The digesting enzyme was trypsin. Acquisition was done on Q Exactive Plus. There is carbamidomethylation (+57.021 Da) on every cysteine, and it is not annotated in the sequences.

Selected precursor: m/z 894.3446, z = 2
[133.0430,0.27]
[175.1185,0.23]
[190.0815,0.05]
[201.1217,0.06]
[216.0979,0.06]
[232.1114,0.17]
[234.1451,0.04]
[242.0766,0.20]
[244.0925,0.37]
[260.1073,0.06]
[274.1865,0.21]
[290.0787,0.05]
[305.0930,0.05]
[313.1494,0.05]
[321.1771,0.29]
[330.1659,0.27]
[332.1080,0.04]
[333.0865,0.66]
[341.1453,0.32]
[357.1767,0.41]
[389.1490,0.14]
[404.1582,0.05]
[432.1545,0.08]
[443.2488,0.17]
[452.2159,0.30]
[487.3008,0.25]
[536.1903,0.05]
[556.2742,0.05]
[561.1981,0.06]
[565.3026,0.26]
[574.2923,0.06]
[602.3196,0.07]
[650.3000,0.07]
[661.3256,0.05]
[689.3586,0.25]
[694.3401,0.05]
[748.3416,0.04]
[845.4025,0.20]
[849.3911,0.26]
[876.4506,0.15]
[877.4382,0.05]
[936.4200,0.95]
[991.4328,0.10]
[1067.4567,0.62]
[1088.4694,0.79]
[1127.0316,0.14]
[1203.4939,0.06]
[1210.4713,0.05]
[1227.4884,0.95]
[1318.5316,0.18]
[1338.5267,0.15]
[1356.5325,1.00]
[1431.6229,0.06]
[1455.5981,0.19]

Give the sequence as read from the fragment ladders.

The neutral mass is 1786.675 Da for the 2+ precursor at m/z 894.3446.

Starting from water plus a proton (19.018), the y series reads from the C-terminus:
y1 175.1185: +156.1007 = R
y2 274.1865: +99.0680 = V
y4 487.3008: +213.1143 = a mass that would fit G + R, or N + V
y5 602.3196: +115.0188 = D
y6 689.3586: +87.0390 = S
y7 849.3911: +160.0325 = C(+57.02)
y8 936.4200: +87.0289 = S
y9 1067.4567: +131.0367 = M
y10 1227.4884: +160.0317 = C(+57.02)
y11 1356.5325: +129.0441 = E
y12 1455.5981: +99.0656 = V
What remains between the final y ion and the whole peptide (MH+)? 332.08 = an unresolved gap

From the N-terminus, the b series, with one proton (1.007) as its origin:
b ion 333.0865: +332.0792 = an unresolved gap
b ion 432.1545: +99.0680 = V
b ion 561.1981: +129.0436 = E

These singly charged ions give only part of the sequence: (332.0792 Da)VECMSCSD(213.1143 Da)VR.

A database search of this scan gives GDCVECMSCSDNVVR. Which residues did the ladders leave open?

GDC(cam) accounts for the 332.0792 gap (calc. 332.079).
NV accounts for the 213.1143 gap (calc. 213.111).
The peptide's calculated mass is 1786.674 Da.

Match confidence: near certain
Fragment ions:
m/z 133.0430: C(cam) immonium
m/z 175.1185: y1
m/z 232.1114: internal CV-CO
m/z 260.1073: internal CV
m/z 274.1865: y2
m/z 290.0787: internal EC
m/z 305.0930: a3
m/z 333.0865: b3
m/z 389.1490: internal CVE
m/z 404.1582: a4
m/z 432.1545: b4
m/z 487.3008: y4
m/z 561.1981: b5
m/z 602.3196: y5
m/z 689.3586: y6
m/z 849.3911: y7
m/z 936.4200: y8
m/z 1067.4567: y9
m/z 1210.4713: y10-NH3
m/z 1227.4884: y10
m/z 1338.5267: y11-H2O
m/z 1356.5325: y11
m/z 1455.5981: y12